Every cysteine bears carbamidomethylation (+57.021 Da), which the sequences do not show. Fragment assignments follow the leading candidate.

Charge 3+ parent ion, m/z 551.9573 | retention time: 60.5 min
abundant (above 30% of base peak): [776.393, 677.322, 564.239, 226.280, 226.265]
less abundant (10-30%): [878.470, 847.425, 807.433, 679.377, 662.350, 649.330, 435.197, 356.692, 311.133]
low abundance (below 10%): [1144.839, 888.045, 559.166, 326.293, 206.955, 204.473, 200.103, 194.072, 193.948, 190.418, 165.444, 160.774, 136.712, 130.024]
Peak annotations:
679.377	y6
807.433	y7
878.470	y8
435.197	b3
564.239	b4
677.322	b5
776.393	b6
847.425	b7
662.350	y6-NH3
649.330	a5
200.103	internal AQ
Top candidate: RYDELVAQQAAYVK
Est. probability: 0.90
Mods: none | Chemical formula: C74H116N20O23 | Mass error: -1.3 ppm | Intensity explained: 46% | Cleavages seen: 6 of 13 | Protein's organism: Chlamydomonas reinhardtii | Observed mass: 1652.850 Da | Stretches of unproven order: R1-D3, Q9-K14

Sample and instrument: Species in the dataset: Synechocystis sp. PCC 6803 and Chlamydomonas reinhardtii. Sample conditions: extract: co-immunoprecipitation eluate, in-gel trypsin digest. Proteolysis was carried out with trypsin. Fragmentation mode: HCD.